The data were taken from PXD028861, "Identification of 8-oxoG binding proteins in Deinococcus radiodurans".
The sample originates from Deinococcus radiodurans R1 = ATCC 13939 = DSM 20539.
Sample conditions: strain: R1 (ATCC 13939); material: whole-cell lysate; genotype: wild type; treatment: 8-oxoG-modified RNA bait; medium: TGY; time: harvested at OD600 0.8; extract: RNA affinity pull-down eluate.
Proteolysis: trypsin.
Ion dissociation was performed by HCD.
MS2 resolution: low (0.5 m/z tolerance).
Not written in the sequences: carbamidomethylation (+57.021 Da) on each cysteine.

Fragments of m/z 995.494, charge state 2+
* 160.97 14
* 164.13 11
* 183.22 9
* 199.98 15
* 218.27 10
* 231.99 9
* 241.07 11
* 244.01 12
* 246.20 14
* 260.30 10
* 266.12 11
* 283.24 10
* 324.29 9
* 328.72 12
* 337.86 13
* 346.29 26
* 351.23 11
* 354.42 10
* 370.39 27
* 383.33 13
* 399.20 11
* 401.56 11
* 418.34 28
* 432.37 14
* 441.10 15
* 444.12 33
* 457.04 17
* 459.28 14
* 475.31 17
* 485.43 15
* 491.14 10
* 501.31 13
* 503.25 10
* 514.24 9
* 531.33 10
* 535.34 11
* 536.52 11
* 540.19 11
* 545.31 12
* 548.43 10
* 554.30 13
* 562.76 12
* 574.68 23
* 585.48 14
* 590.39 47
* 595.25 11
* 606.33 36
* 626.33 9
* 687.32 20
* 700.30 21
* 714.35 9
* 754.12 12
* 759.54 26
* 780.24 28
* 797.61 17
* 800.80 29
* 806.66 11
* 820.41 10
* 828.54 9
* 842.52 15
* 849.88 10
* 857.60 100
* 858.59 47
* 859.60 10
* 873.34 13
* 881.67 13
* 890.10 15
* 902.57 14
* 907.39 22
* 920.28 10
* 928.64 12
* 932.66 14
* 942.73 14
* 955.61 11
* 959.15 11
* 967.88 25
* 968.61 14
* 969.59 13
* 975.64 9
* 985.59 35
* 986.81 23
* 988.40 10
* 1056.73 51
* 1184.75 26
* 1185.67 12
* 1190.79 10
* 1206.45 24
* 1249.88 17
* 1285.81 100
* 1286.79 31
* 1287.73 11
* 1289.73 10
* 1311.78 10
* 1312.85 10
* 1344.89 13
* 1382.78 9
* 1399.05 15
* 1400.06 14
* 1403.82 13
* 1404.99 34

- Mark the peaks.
  y2 260.30
y4 418.34
y6 590.39
b6-H2O 687.32
y9 857.60
y9 isotope 858.59
y17++ 881.67
y10-NH3 968.61
y10 985.59
y11 1056.73
y12 1184.75
y12 isotope 1185.67
y13 1285.81
y13 isotope 1286.79
b13-H2O 1382.78

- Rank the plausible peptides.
  - VEDM(ox)TLTQAQGPLGDSALK | 99%

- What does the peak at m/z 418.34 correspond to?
  m/z 418.34 = y4; the last 4 residues (SALK), charge 1+.

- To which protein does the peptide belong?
  PASTA domain-containing protein (DR_0350, Q9RXG3), residues 303 to 321.

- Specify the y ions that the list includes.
  y2, y4, y6, y9, y10, y11, y12, y13 and y17.

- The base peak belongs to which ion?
  m/z 857.60 is assigned as y9, that is, the last 9 residues (GPLGDSALK), charge 1+.